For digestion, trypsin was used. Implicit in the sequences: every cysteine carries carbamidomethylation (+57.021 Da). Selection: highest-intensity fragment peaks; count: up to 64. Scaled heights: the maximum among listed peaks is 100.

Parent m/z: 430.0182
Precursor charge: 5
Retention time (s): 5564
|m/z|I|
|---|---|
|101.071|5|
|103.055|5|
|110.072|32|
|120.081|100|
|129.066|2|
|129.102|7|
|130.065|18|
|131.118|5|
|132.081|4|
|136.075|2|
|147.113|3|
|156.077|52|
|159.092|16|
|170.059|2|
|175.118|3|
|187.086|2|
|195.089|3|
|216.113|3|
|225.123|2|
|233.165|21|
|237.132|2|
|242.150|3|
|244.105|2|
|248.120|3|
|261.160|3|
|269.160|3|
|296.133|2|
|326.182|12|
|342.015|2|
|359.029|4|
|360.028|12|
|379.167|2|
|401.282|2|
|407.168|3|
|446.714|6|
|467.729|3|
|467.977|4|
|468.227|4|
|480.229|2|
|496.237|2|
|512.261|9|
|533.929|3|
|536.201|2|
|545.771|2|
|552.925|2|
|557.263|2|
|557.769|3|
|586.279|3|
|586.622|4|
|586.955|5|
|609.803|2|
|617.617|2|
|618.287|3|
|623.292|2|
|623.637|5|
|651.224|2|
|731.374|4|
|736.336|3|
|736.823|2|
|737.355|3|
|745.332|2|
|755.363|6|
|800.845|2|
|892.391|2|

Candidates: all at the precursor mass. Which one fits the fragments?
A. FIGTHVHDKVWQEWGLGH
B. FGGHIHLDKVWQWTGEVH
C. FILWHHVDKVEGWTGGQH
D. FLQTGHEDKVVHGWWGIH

The answer is D.

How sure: confident
Marked peaks: 156.077 [y1], 269.160 [y2], 326.182 [y3], 512.261 [y4], 755.363 [y6], 446.714 [y7^2], 533.929 [y13^3], 586.622 [y15^3], 261.160 [b2], 233.165 [a2], 195.089 [int. GH], 242.150 [int. LQ], 296.133 [int. TGH], 101.071 [imm Q], 110.072 [imm H], 120.081 [imm F], 159.092 [imm W], 586.955 [y15^3 iso1]